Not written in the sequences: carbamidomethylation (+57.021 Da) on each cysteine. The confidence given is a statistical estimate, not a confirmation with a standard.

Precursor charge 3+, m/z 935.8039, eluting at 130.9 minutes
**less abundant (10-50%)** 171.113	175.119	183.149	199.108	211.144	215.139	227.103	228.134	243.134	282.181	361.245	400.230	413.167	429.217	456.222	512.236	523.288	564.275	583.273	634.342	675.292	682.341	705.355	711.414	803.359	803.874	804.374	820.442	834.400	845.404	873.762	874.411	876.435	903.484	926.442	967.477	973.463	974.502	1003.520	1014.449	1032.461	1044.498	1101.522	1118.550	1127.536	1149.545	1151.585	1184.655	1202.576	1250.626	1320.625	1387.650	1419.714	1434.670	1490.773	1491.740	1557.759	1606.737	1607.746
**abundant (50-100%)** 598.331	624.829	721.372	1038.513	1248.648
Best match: VAPEGEVYQAGTLAGNPLAM(ox)VSGSETLK
Estimated confidence: 99%
Other candidates: nothing close
Monoisotopic mass: 2804.3902 Da | Mass error: -0.1 ppm | Matched intensity: 54% | Backbone bonds with an ion: 16 of 27 | Protein: Glutamate-1-semialdehyde 2,1-aminomutase (hemL, O66998) | Residues: 285-312 | Taxon: Aquifex aeolicus | Residues whose order the peaks leave open: V1-A2, P3-E6, L13-A14, G15-N16, P17-L18, G23-E25, T26-K28
Interpreted peaks:
171.113  b(2)
183.149  internal PL-28
199.108  internal PE-28
211.144  internal PL
215.139  internal TL
227.103  internal PE
282.181  internal PLA
361.245  y(3)
413.167  internal PEGE
429.217  internal PLAM(ox)
512.236  internal PEGEV
583.273  b(6)
624.829  y(12)^2
634.342  y(6)
682.341  b(7)
721.372  y(7)
820.442  y(8)
845.404  b(8)
903.484  y(9)-64
967.477  y(9)
973.463  b(9)
1038.513  y(10)
1044.498  b(10)
1101.522  b(11)
1184.655  y(12)-64
1202.576  b(12)
1248.648  y(12)
1419.714  y(14)
1557.759  b(16)

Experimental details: Source organism: Aquifex aeolicus. Recorded for this sample: strain: VF5; material: cells; medium: SME mineral medium with thiosulfate under H2/CO2; time: late exponential phase; extract: total protein extract (5% SDS), S-Trap digestion. The protease used was trypsin. Precursors were fragmented using HCD; instrument: Q Exactive.